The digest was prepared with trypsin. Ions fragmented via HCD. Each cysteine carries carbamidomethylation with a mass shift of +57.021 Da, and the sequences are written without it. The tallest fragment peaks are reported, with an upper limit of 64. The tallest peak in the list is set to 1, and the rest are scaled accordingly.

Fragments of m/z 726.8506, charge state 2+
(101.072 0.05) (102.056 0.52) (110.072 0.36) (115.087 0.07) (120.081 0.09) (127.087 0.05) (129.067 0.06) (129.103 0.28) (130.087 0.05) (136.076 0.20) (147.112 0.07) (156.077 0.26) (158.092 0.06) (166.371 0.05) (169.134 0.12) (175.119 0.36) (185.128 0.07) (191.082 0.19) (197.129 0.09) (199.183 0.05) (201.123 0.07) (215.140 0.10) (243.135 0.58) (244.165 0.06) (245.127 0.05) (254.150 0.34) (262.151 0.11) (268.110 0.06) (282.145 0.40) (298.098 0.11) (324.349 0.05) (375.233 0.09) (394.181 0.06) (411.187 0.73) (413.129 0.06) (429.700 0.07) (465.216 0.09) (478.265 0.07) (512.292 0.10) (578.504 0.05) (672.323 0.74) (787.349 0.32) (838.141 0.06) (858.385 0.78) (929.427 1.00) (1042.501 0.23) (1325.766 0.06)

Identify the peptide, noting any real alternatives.
[Gln->pyro-Glu]-QGLELAADCHLSR
Probability correct: 0.99

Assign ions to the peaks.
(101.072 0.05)[imm(Q)] (102.056 0.52)[imm(E)] (110.072 0.36)[imm(H)] (115.087 0.07)[n/a] (120.081 0.09)[n/a] (127.087 0.05)[n/a] (129.067 0.06)[n/a] (129.103 0.28)[n/a] (130.087 0.05)[n/a] (136.076 0.20)[n/a] (147.112 0.07)[n/a] (156.077 0.26)[n/a] (158.092 0.06)[y1-NH3] (166.371 0.05)[n/a] (169.134 0.12)[n/a] (175.119 0.36)[y1] (185.128 0.07)[int. LA] (191.082 0.19)[n/a] (197.129 0.09)[n/a] (199.183 0.05)[n/a] (201.123 0.07)[int. LS] (215.140 0.10)[int. LE-CO] (243.135 0.58)[int. LE] (244.165 0.06)[n/a] (245.127 0.05)[y2-NH3] (254.150 0.34)[a3] (262.151 0.11)[y2] (268.110 0.06)[n/a] (282.145 0.40)[b3] (298.098 0.11)[int. CH] (324.349 0.05)[n/a] (375.233 0.09)[y3] (394.181 0.06)[y6 2+] (411.187 0.73)[b4] (413.129 0.06)[n/a] (429.700 0.07)[y7 2+] (465.216 0.09)[y8 2+] (478.265 0.07)[n/a] (512.292 0.10)[y4] (578.504 0.05)[n/a] (672.323 0.74)[y5] (787.349 0.32)[y6] (838.141 0.06)[n/a] (858.385 0.78)[y7] (929.427 1.00)[y8] (1042.501 0.23)[y9] (1325.766 0.06)[n/a]

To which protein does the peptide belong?
Afadin (AFDN, P55196), residues 833 to 845.

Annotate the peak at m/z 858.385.
The peak at m/z 858.385 is y7: the last 7 residues (ADCHLSR), charge 1+.